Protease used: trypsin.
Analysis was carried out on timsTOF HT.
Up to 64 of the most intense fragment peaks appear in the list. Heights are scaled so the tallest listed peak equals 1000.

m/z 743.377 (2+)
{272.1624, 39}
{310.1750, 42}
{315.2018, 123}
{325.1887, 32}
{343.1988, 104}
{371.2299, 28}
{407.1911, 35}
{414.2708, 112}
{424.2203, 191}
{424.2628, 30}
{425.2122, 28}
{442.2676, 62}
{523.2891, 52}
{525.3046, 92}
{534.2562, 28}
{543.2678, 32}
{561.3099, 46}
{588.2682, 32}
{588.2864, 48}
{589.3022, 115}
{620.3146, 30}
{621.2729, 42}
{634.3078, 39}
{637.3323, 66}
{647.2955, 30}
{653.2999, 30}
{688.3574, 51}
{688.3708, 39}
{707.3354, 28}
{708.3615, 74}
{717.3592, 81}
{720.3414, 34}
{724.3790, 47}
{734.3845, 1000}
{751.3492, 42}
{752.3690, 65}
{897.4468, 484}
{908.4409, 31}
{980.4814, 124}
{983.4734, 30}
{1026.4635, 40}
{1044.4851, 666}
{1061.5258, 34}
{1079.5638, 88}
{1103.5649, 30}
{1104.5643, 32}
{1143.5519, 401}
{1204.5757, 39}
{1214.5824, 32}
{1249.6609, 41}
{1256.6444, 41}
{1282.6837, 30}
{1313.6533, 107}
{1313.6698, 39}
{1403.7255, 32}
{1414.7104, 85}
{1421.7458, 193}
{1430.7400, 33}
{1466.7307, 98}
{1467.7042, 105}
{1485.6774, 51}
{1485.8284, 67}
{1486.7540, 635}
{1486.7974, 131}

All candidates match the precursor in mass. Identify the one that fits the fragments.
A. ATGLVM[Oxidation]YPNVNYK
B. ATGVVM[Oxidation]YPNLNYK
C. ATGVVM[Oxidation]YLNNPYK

Choose A, ATGLVM[Oxidation]YPNVNYK. Matched ions (b and y): 15 for A, 5 for B and 4 for C.

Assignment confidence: 0.99
Assigned peaks: 272.16: int. TGL | 310.18: y2 | 315.20: a4 | 325.19: b4-H2O | 343.20: b4 | 371.23: int. TGLV | 407.19: y3-NH3 | 414.27: a5 | 424.22: y3 | 425.21: int. PNVN | 442.27: b5 | 523.29: y4 | 525.30: b6-CH4SO | 561.31: a6 | 589.30: b6 | 637.33: y5 | 688.37: b7-CH4SO | 717.36: y6-NH3 | 734.38: y6 | 752.37: b7 | 897.45: y7 | 980.48: y8-CH4SO | 1044.49: y8 | 1143.55: y9 | 1249.66: y11-CH4SO | 1256.64: y10 | 1313.65: y11 | 1414.71: y12